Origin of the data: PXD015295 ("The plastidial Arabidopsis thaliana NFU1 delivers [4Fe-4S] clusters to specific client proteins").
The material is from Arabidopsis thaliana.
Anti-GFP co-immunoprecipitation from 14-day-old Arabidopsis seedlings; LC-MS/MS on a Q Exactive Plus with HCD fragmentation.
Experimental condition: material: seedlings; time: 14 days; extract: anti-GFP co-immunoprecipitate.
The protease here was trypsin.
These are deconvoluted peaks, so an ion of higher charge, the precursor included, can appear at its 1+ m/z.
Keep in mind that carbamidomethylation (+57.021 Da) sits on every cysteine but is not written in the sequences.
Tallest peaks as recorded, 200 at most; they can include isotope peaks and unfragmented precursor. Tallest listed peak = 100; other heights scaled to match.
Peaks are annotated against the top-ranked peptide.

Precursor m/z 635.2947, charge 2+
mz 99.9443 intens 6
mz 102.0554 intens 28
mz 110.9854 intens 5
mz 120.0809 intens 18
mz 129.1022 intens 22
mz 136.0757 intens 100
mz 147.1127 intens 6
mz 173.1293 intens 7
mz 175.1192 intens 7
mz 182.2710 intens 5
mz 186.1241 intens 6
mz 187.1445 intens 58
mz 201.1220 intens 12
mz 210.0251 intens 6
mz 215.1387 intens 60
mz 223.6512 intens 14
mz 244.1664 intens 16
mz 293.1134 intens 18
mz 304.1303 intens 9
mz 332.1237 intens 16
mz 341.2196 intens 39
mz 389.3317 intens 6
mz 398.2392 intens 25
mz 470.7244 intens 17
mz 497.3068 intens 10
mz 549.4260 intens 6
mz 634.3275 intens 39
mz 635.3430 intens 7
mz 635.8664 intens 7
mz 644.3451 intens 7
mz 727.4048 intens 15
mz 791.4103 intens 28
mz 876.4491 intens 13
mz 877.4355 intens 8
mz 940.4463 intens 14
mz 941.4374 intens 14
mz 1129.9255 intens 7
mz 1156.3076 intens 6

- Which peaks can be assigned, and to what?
  147.1127 is y1 +K, 244.1664 is y2 +P, 341.2196 is y3 +P, 398.2392 is y4 +G, 497.3068 is y5 +V, 644.3451 is y6 +M[Oxidation], 791.4103 is y7 +F, 129.1022 is y1-H2O, 332.1237 is b3-H2O, 102.0554 is a1, 293.1134 is internal-YE, 304.1303 is internal-M[Oxidation]VG, 120.0809 is immonium F, 136.0757 is immonium Y

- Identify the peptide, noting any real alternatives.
  EGYEFM[Oxidation]VGPPK
Posterior probability: 99%